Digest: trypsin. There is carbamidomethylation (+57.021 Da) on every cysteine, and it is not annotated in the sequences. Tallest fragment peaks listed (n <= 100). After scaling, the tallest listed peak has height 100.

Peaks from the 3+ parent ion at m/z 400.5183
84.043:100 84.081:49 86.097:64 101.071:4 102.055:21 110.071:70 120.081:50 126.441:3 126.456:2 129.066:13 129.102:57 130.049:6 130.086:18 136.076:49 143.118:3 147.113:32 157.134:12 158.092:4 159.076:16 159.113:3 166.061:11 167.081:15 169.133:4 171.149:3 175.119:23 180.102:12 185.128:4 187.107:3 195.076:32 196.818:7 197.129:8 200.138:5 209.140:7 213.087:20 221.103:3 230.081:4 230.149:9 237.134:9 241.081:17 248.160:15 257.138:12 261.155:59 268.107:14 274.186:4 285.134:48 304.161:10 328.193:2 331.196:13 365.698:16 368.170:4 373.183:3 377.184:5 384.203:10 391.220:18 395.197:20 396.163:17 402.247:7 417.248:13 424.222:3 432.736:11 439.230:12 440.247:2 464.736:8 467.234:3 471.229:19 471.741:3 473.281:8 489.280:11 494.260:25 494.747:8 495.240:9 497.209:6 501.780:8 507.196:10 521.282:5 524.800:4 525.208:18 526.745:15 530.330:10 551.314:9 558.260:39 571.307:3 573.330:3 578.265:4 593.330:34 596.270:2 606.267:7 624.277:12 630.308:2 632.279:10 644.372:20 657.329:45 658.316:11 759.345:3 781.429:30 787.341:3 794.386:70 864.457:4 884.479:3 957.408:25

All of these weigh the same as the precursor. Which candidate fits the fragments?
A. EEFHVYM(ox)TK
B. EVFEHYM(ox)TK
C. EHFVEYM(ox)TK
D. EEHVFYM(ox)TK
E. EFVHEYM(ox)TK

Choice A, EEFHVYM(ox)TK.

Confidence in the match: 99%
Marked peaks: 84.043 -> immonium E-H2O | 84.081 -> immonium K-NH3 | 102.055 -> a1 | 110.071 -> immonium H | 120.081 -> immonium F | 129.102 -> y1-H2O | 130.086 -> y1-NH3 | 136.076 -> immonium Y | 147.113 -> y1 | 230.149 -> y2-H2O | 241.081 -> b2-H2O | 248.160 -> y2 | 331.196 -> y3-CH4SO | 377.184 -> y3-H2O | 384.203 -> internal-FHV | 395.197 -> y3 | 439.230 -> y7-CH4SO++ | 471.229 -> y7++ | 494.260 -> y4-CH4SO | 525.208 -> b4-H2O | 526.745 -> y8-H2O++ | 558.260 -> y4 | 593.330 -> y5-CH4SO | 624.277 -> b5-H2O | 657.329 -> y5 | 787.341 -> b6-H2O | 794.386 -> y6